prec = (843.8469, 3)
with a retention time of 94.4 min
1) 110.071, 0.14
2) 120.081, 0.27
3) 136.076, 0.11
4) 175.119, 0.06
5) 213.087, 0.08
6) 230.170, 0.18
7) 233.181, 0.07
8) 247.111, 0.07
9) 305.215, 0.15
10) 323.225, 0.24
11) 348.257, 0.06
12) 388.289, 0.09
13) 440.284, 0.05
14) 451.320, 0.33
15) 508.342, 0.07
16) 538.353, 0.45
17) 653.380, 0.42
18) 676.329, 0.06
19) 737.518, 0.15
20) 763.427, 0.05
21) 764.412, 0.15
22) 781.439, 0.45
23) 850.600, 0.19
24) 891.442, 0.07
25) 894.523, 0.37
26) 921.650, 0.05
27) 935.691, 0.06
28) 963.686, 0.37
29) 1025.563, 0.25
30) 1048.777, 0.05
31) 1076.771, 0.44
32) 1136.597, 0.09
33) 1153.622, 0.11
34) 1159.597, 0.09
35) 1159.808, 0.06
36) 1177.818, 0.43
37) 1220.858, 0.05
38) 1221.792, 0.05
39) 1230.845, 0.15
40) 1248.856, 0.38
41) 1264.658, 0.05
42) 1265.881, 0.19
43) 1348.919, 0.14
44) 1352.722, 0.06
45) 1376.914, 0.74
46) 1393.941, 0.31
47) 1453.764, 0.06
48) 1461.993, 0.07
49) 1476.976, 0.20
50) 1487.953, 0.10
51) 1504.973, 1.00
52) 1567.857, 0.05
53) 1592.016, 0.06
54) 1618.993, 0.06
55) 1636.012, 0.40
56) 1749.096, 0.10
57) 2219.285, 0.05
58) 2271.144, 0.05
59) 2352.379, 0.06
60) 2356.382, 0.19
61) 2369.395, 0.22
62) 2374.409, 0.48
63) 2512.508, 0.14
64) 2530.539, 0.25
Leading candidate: [TMTpro]-K[TMTpro]LLLTAQQMLQDSK[TMTpro]
Confidence: firm, 99%
Lower-ranked matches: none close
Explained intensity: 67%; Backbone bonds with an ion: 13 of 13; From protein: Serine/threonine-protein kinase N1 (Pkn1, Q63433); Protein positions: 161-174; Protein's organism: Rattus norvegicus; Order not fixed by the main ion series: none
Assigned peaks: {"451.320": "y1", "538.353": "y2", "653.380": "y3", "781.439": "y4", "894.523": "y5", "1025.563": "y6", "1153.622": "y7", "1352.722": "y9", "1453.764": "y10", "737.518": "b1", "850.600": "b2", "963.686": "b3", "1076.771": "b4", "1177.818": "b5", "1248.856": "b6", "1376.914": "b7", "1504.973": "b8", "1636.012": "b9", "1749.096": "b10", "763.427": "y4-H2O", "764.412": "y4-NH3", "1136.597": "y7-NH3", "1264.658": "y8-NH3", "1159.808": "b5-H2O", "1230.845": "b6-H2O", "1487.953": "b8-NH3", "1618.993": "b9-NH3", "935.691": "a3", "1048.777": "a4", "1220.858": "a6", "1348.919": "a7", "1476.976": "a8", "305.215": "whole tag"}

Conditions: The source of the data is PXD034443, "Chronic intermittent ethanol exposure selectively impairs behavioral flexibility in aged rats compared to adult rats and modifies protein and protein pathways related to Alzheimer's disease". Sampled organism(s): Rattus norvegicus. Proteins were subjected to digestion with trypsin. The peptides were measured on Q Exactive HF.